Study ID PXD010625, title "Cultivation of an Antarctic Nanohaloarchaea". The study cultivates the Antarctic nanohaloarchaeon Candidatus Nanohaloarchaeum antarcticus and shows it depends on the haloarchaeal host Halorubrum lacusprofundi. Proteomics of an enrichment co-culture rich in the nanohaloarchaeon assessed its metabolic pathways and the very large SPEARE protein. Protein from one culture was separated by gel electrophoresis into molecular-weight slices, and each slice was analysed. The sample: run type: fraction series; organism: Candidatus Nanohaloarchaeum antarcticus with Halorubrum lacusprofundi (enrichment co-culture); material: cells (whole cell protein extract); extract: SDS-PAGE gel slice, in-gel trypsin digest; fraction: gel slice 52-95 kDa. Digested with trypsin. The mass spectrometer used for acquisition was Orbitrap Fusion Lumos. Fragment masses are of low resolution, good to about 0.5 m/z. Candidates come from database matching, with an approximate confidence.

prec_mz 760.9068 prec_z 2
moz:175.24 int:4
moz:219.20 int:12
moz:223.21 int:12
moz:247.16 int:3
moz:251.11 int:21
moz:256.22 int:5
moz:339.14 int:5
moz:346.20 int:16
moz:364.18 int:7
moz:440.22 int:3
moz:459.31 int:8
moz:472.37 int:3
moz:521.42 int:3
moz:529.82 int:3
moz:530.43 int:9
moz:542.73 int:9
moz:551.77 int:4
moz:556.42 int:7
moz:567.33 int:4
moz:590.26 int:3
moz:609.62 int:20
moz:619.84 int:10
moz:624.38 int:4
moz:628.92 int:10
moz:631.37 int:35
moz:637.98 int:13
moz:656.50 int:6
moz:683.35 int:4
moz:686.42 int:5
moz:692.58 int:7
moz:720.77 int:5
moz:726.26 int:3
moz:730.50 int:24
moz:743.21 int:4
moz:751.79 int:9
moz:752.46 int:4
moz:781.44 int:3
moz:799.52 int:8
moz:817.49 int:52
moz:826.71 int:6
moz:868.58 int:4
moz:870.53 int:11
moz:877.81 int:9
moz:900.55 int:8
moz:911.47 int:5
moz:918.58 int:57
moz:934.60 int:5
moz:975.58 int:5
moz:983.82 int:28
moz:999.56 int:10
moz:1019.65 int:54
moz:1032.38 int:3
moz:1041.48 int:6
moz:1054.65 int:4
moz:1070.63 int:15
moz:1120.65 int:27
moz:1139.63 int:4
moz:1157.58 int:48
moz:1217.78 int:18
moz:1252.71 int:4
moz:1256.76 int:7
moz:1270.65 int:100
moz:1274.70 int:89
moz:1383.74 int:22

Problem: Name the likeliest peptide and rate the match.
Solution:
#1 FVGPTTTSVTALGNR - 0.99

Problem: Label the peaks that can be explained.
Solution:
* 175.24 = y1
* 346.20 = y3
* 459.31 = y4
* 530.43 = y5
* 631.37 = y6
* 730.50 = y7
* 817.49 = y8
* 918.58 = y9
* 1019.65 = y10
* 1120.65 = y11
* 1217.78 = y12
* 609.62 = y12²⁺
* 1274.70 = y13
* 637.98 = y13²⁺
* 247.16 = b2
* 799.52 = y8-H2O
* 900.55 = y9-H2O
* 1256.76 = y13-H2O
* 628.92 = y13-H2O²⁺
* 686.42 = b7-H2O
* 1157.58 = b12-H2O
* 219.20 = a2
* 751.79 = p-H2O²⁺